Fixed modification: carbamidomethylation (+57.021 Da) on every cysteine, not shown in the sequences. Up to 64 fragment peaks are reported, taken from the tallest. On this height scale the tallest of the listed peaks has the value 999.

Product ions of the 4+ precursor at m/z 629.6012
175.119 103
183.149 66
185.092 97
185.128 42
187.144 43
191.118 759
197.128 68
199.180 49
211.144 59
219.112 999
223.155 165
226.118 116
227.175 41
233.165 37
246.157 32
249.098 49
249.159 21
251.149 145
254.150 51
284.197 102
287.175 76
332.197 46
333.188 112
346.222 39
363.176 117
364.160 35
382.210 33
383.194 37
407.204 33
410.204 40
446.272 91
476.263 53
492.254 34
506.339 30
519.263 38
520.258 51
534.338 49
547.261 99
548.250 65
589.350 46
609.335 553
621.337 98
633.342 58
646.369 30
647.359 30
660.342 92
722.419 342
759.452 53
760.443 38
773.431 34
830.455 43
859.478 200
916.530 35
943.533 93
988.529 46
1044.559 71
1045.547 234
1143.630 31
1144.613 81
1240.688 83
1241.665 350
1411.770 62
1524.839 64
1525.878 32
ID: FALPSPQHILGLPVGQ[+0.9840]HIYLSAR (high)
Modifications: deamidation on Q16
Error: +0.4 ppm
Explained intensity: 83%
Bond coverage: 15 of 22
Source protein: NADH-cytochrome b5 reductase 3 (CYB5R3, P00387)
Residues: 62-84
Measured neutral mass: 2514.376 Da
Identified fragments:
175.12  y1
246.16  y2
333.19  y3
446.27  y4
609.34  y5
722.42  y6
859.48  y7
988.53  y8
1045.55  y9
1144.61  y10
382.21  y10 3+
1241.67  y11
621.34  y11 2+
1411.77  y13
1524.84  y14
219.11  b2
332.20  b3
1143.63  b11-H2O
191.12  a2
183.15  LP-CO internal
185.09  PS internal
185.13  AL internal
197.13  PV internal
199.18  IL-CO internal
211.14  LP internal
223.16  HI-CO internal
226.12  PQ internal
227.18  IL internal
251.15  HI internal
254.15  PVG internal
284.20  ILG internal
363.18  PQH internal
383.19  PVGQ[+0.9840] internal
410.20  PSPQ internal
476.26  PQHI internal
547.26  PSPQH internal
589.35  PQHIL internal
646.37  PQHILG internal
660.34  PSPQHI internal

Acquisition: The sample under study is from Homo sapiens. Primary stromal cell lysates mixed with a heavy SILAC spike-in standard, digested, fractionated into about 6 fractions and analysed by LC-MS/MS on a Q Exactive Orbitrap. The sample: material: eutopic endometrial stromal cells; clinical group: control (no endometriosis); method: SILAC spike-in standard, Q Exactive LC-MS/MS. Protease used: trypsin. Tandem mass spectra were obtained by HCD.